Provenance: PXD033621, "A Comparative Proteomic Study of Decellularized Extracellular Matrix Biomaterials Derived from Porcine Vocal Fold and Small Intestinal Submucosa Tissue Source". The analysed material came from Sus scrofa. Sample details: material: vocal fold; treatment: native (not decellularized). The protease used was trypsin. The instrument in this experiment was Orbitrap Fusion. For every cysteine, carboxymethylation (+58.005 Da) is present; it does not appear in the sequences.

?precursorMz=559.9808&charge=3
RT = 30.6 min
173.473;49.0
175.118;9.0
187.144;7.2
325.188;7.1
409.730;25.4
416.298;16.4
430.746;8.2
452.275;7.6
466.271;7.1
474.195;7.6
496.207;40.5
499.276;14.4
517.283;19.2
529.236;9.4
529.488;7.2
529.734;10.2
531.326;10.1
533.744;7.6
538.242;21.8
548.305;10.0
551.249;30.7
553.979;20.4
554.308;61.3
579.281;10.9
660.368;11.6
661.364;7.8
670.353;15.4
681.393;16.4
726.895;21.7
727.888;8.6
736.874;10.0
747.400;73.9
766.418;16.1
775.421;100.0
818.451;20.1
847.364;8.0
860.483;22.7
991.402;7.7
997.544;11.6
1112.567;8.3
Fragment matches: y1 (175.118) | internal-PLN (325.188) | b7^2+ (409.730) | y3 (416.298) | y7^2+ (430.746) | b8^2+ (466.271) | y8^2+ (499.276) | y13^3+ (517.283) | y4 (531.326) | prec-18^3+ (553.979) | prec-17^3+ (554.308) | y5 (660.368) | y11^2+ (670.353) | b6 (681.393) | y12^2+ (726.895) | y6 (747.400) | y13-18^2+ (766.418) | y13^2+ (775.421) | b7 (818.451) | y7 (860.483) | y8 (997.544) | y9 (1112.567)
Best match: KPLNIDHLSEDKLR
Certainty: very high
Elemental formula: C73H124N22O23 | Theoretical neutral mass: 1676.9210 Da | Error: -0.2 ppm | Share of listed intensity explained: 66% | Backbone bonds with an ion: 11 of 13 | From protein: Troponin T, fast skeletal muscle (TNNT3, Q75NG9) | Residues: 197-210